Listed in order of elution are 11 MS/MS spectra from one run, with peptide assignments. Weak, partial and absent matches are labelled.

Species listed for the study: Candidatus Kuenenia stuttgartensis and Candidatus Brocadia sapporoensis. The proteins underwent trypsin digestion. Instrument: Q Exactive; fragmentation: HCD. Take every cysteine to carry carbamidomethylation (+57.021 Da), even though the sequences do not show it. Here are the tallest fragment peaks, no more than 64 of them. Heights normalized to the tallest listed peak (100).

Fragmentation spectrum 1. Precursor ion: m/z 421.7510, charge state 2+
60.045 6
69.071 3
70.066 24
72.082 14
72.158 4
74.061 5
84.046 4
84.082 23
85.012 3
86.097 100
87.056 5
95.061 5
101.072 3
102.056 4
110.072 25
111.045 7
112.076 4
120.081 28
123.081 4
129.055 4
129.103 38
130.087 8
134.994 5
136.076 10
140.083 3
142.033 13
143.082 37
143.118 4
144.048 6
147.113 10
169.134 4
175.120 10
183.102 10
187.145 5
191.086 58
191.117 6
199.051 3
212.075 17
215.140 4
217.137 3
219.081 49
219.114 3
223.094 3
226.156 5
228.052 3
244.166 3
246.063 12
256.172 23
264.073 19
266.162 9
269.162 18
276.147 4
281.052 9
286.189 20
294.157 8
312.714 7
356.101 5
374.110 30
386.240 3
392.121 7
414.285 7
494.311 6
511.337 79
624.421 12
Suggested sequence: SMLPKPR[+14.0157]
Confidence: 0.50
Lower-ranked matches: anything else (prob. 0.50)
Identified fragments:
  60.045 a1
  70.066 imm(P)
  84.082 imm(K-NH3)
  86.097 imm(L/I)
  191.086 a2
  219.081 b2
  226.156 internal PK
  256.172 y4^2
  269.162 y2-NH3
  286.189 y2
  312.714 y5^2
  414.285 y3
  494.311 y4-NH3
  511.337 y4
  624.421 y5

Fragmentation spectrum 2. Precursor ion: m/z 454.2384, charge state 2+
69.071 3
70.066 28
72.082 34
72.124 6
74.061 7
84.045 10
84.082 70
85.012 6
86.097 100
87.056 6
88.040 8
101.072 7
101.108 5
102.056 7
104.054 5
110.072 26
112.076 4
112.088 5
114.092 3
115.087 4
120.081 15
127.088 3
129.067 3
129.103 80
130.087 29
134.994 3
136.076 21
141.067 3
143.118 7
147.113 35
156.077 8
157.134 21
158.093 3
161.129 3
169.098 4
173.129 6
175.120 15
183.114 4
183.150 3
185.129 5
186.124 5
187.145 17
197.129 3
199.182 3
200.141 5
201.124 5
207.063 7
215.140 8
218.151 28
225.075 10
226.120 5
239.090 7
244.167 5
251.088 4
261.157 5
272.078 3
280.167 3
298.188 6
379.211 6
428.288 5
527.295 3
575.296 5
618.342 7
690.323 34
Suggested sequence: [+27.9949]-IRYNDAK
Confidence: 0.80
Lower-ranked matches: anything else (prob. 0.20)
Identified fragments:
  84.082 imm(K-NH3)
  86.097 imm(L/I)
  87.056 imm(N)
  88.040 imm(D)
  101.108 imm(K)
  112.088 imm(R-NH3)
  114.092 a1
  129.103 y1-H2O
  130.087 y1-NH3
  136.076 imm(Y)
  147.113 y1
  200.141 y2-H2O
  201.124 y2-NH3
  218.151 y2
  298.188 b2
  575.296 b4
  690.323 b5

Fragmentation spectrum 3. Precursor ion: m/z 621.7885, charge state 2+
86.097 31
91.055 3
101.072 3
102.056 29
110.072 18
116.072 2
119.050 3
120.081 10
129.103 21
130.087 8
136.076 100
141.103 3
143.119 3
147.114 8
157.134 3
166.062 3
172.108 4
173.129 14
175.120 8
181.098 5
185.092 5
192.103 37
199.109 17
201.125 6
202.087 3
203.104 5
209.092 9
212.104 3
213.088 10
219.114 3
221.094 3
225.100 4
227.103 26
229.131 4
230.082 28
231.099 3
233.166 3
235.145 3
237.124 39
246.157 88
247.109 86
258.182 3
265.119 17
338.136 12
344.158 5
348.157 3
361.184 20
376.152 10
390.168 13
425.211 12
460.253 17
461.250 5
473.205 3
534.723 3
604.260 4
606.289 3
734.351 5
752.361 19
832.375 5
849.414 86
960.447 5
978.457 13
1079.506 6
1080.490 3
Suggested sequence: YTEPEYVDGR[+14.0157]
Confidence: 0.75
Lower-ranked matches: anything else (prob. 0.25)
Identified fragments:
  102.056 imm(E)
  136.076 imm(Y)
  172.108 y1-NH3
  199.109 internal EP-CO
  203.104 internal TE-CO
  209.092 internal EP-H2O
  213.088 internal TE-H2O
  227.103 internal EP
  229.131 y2-NH3
  231.099 internal TE
  237.124 a2
  246.157 y2
  247.109 b2-H2O
  265.119 b2
  344.158 y3-NH3
  361.184 y3
  376.152 b3-H2O
  390.168 internal PEY
  425.211 y7^2
  460.253 y4
  473.205 b4-H2O
  604.260 internal PEYVD
  606.289 y5-NH3
  734.351 y6-H2O
  752.361 y6
  849.414 y7
  960.447 y8-H2O
  978.457 y8
  1079.506 y9

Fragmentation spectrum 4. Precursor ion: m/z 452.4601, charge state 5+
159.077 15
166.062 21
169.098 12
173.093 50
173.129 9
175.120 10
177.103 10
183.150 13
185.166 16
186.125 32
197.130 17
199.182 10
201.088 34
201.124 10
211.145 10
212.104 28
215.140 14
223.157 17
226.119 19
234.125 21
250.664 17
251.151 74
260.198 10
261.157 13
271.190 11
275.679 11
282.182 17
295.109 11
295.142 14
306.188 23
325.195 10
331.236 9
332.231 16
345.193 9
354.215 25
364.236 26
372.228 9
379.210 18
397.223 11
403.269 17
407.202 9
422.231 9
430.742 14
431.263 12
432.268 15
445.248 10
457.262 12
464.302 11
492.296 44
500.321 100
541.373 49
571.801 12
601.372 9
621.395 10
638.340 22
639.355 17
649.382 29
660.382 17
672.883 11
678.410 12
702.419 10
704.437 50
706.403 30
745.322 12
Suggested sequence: IHIAGFGPNRPIAPNTTPAGKK selected as M+1
Confidence: 0.99
Lower-ranked matches: none close
Formula: C102H165N31O27 | Bond coverage: 10 of 21
Identified fragments:
  223.157 a2
  226.119 internal PAG
  250.664 y5^2
  251.151 b2
  282.182 internal PIA
  332.231 y3
  354.215 internal PAGK
  364.236 b3
  379.210 internal HIAG
  397.223 b8^2
  403.269 y4
  457.262 y9^2
  464.302 a5
  492.296 b5
  500.321 y5
  601.372 y6
  649.382 internal PNRPIA
  672.883 b13^2
  702.419 y7

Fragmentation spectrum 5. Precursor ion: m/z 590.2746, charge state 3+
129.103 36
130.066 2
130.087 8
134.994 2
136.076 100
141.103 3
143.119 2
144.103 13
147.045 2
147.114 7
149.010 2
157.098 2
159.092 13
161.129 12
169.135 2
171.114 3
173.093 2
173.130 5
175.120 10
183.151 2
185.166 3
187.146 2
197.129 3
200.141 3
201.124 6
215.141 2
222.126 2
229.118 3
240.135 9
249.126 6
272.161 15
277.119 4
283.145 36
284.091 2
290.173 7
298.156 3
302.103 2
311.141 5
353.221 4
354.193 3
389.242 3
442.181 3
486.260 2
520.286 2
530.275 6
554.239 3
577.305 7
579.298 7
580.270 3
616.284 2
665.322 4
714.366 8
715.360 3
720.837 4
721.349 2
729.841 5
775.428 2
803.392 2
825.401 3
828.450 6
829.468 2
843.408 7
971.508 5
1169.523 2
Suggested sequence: YFEGDWKEHGMVE[+14.0157]K
Confidence: 0.85
Lower-ranked matches: anything else (prob. 0.15)
Formula: C81H113N19O24S | Bond coverage: 11 of 13
Identified fragments:
  129.103 y1-H2O
  130.087 y1-NH3
  136.076 imm(Y)
  147.114 y1
  159.092 imm(W)
  249.126 internal FE-CO
  272.161 y2-H2O
  277.119 internal FE
  283.145 a2
  284.091 internal EGD-H2O
  290.173 y2
  302.103 internal EGD
  311.141 b2
  389.242 y3
  486.260 y8^2
  520.286 y4
  577.305 y5
  579.298 y9^2
  665.322 y11^2
  714.366 y6
  720.837 y12-H2O^2
  729.841 y12^2
  825.401 y7-H2O
  843.408 y7
  971.508 y8

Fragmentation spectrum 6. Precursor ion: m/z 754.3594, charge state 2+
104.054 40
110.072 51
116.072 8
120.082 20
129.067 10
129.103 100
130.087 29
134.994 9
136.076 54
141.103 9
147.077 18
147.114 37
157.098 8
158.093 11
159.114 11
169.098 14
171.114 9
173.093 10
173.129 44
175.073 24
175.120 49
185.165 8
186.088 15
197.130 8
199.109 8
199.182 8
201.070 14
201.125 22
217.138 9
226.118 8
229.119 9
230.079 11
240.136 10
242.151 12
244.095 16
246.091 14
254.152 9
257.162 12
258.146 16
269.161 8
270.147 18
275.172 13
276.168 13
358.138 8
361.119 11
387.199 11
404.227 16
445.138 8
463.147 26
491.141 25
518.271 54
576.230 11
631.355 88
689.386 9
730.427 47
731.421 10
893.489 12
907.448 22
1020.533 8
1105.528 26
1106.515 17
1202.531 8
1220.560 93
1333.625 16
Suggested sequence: SSIDD[-18.0106]DYVLNQTR
Confidence: 0.45
Lower-ranked matches: SSIDDD[-18.0106]YVLNQTR (prob. 0.45); anything else (prob. 0.10)
Localization is not certain.
Identified fragments for the leading candidate:
  136.076 imm(Y)
  147.077 a2
  158.093 y1-NH3
  173.129 internal SI-CO
  175.073 b2
  175.120 y1
  201.125 internal SI
  229.119 internal ID
  270.147 b3-H2O
  276.168 y2
  387.199 y3-NH3
  404.227 y3
  491.141 internal DD[-18.0106]DY
  518.271 y4
  631.355 y5
  730.427 y6
  893.489 y7
  1105.528 y9
  1220.560 y10

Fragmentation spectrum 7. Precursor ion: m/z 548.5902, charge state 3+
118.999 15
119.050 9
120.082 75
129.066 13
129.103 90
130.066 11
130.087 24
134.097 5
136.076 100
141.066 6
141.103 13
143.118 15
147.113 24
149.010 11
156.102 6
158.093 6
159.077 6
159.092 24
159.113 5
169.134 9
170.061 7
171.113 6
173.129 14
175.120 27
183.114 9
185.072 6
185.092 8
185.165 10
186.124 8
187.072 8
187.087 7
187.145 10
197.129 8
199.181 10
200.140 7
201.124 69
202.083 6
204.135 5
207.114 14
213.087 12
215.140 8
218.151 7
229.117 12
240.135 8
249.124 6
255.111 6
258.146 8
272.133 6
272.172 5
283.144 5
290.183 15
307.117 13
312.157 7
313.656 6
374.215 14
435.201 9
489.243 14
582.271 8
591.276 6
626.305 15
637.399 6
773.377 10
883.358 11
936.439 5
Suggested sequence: unknown

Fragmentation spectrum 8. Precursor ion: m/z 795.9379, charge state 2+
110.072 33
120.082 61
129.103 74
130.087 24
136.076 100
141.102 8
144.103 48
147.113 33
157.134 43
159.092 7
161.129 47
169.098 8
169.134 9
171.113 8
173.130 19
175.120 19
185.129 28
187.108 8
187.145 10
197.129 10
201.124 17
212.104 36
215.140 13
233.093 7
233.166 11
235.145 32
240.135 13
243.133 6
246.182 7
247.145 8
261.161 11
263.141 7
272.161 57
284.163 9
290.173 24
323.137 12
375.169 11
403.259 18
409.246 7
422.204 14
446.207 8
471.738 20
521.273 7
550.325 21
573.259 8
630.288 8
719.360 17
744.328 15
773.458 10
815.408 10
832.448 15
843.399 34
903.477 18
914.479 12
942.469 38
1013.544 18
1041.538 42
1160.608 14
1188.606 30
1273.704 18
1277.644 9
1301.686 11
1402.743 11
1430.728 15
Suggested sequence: ERTNENVVVFLE[+14.0157]K
Confidence: 0.85
Lower-ranked matches: anything else (prob. 0.15)
Formula: C70H115N19O23 | Bond coverage: 8 of 12
Identified fragments:
  120.082 imm(F)
  129.103 y1-H2O
  130.087 y1-NH3
  147.113 y1
  272.161 y2-H2O
  290.173 y2
  403.259 y3
  422.204 b7^2
  471.738 b8^2
  521.273 b9^2
  550.325 y4
  630.288 b5
  744.328 b6
  815.408 a7
  843.399 b7
  914.479 a8
  942.469 b8
  1013.544 a9
  1041.538 b9
  1160.608 a10
  1188.606 b10
  1273.704 a11
  1301.686 b11

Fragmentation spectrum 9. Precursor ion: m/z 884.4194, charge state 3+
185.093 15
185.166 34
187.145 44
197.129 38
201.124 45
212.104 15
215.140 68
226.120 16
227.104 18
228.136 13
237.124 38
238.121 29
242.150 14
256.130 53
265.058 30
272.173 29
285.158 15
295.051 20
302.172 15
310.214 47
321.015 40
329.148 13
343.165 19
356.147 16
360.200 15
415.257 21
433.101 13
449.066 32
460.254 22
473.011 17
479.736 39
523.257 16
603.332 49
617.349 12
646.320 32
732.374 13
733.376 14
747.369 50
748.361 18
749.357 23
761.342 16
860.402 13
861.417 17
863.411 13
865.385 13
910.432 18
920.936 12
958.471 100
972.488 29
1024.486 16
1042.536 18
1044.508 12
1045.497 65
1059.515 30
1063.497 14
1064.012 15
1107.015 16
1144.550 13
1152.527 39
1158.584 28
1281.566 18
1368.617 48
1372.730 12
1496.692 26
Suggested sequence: ATTYSSTVNDIKSEGANYTGEGVER selected as M+2
Confidence: 0.90
Lower-ranked matches: none close
Formula: C110H173N31O45 | Bond coverage: 11 of 24
Identified fragments:
  256.130 b3-H2O
  329.148 internal VND
  343.165 internal NDI
  460.254 y4
  646.320 y6
  747.369 y7
  749.357 b14^2
  861.417 b17-H2O^2
  910.432 y8
  1024.486 y9
  1063.497 y20^2
  1107.015 y21^2
  1152.527 y11
  1281.566 y12
  1368.617 y13
  1496.692 y14

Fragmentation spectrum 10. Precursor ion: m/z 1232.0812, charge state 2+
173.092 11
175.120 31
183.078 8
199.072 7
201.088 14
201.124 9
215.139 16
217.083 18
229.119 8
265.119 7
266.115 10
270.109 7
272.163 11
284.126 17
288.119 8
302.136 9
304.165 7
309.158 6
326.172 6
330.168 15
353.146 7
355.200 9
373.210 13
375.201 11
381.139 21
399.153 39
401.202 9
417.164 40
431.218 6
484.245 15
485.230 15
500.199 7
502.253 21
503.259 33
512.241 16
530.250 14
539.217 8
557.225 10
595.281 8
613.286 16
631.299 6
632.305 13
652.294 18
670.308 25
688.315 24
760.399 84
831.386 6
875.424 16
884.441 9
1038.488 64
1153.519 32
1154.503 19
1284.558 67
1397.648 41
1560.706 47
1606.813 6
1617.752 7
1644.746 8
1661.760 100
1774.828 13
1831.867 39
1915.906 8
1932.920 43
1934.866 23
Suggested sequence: EATDITGITYIMDYDKEQAER selected as M+1
Confidence: 0.99
Lower-ranked matches: none close
Formula: C105H164N26O40S | Bond coverage: 19 of 20
Identified fragments:
  173.092 a2
  175.120 y1
  183.078 b2-H2O
  199.072 internal TD-H2O
  201.088 b2
  201.124 internal DI-CO
  215.139 internal IT
  217.083 internal TD
  229.119 internal DI
  265.119 internal TY
  270.109 internal ATD-H2O
  272.163 internal ITG
  284.126 b3-H2O
  288.119 internal ATD
  302.136 b3
  304.165 y2
  330.168 internal TDI
  373.210 internal TGIT
  375.201 y3
  399.153 b4-H2O
  401.202 internal ATDI
  417.164 b4
  431.218 internal TDIT
  502.253 a5
  503.259 y4
  512.241 b5-H2O
  530.250 b5
  613.286 b6-H2O
  631.299 b6
  632.305 y5
  670.308 b7-H2O
  688.315 b7
  760.399 y6
  831.386 y13^2
  875.424 y7
  884.441 b9-H2O
  1038.488 y8
  1153.519 y9
  1284.558 y10
  1397.648 y11
  1560.706 y12
  1644.746 y13-NH3
  1661.760 y13
  1774.828 y14
  1831.867 y15
  1915.906 y16-NH3
  1932.920 y16

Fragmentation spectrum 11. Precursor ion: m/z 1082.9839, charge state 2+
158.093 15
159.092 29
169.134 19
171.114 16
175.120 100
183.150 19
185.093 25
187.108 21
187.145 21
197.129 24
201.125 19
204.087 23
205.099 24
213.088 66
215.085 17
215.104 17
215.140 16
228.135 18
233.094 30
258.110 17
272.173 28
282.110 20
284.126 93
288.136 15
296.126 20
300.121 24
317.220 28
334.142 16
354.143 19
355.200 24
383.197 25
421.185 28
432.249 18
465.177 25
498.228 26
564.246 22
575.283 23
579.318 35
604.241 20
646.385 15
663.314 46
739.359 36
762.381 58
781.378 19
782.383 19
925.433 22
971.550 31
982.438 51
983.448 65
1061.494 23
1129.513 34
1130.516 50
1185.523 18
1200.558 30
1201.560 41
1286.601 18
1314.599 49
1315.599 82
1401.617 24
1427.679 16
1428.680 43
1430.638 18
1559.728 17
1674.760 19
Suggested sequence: MTEQNMINAFGGESQAFMR selected as M+3
Confidence: 0.80
Lower-ranked matches: MTEQNMIN[+0.9840]AFGGESQAFMR selected as M+2 (prob. 0.15)
The 1 Da shift has two readings: isotope or deamidation.
Identified fragments for the leading candidate:
  158.093 y1-NH3
  175.120 y1
  205.099 a2
  215.085 b2-H2O
  233.094 b2
  334.142 a3
  604.241 b5
  739.359 y6
  925.433 y8
  982.438 y9
  983.448 y9 isotope
  1129.513 y10
  1130.516 y10 isotope
  1200.558 y11
  1201.560 y11 isotope
  1314.599 y12
  1315.599 y12 isotope
  1427.679 y13
  1428.680 y13 isotope